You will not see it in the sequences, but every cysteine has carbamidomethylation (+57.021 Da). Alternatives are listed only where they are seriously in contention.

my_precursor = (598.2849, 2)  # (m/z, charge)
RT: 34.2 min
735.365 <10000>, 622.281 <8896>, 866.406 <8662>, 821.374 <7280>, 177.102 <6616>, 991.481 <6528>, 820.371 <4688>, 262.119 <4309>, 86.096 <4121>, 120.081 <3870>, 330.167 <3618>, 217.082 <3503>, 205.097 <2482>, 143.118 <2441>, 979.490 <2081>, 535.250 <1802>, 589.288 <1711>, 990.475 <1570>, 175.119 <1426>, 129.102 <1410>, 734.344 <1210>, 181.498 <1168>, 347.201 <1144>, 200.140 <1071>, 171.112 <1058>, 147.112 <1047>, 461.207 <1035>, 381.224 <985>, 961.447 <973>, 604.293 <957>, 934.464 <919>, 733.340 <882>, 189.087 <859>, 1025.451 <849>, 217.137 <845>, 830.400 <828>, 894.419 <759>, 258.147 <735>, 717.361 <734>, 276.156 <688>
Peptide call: TDIMLSSSGER, probability 99%
Modifications: none | Elemental formula: C47H82N14O20S | Intensity explained: 44% | Protein: RNA recognition motif-containing protein (TGME49_270880, S8F1H5) | Location: 1328-1338 | Organism: Toxoplasma gondii | Measured neutral mass: 1194.555 Da | Order not fixed by the main ion series: T1-D2, S7-E10
Peak labels:
- 735.37: y7
- 622.28: y6
- 866.41: y8
- 86.10: Imm-L/I
- 330.17: b3
- 217.08: b2
- 979.49: y9
- 535.25: y5
- 175.12: y1
- 461.21: b4
- 189.09: a2
- 717.36: y7-H2O
Probably mixed in: GFGLSEEQAEK (2+), giving y1 147.11, b2 205.10, b3 262.12, y2 276.16, y5 604.29, y6 733.34, y7 820.37, y9 990.48

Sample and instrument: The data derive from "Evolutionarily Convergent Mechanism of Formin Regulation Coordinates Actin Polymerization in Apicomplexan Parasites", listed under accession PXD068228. The material is from Toxoplasma gondii ME49. Sample conditions: strain: ME49; extract: in-gel tryptic digest. Enzyme: trypsin. Recorded on Orbitrap Eclipse.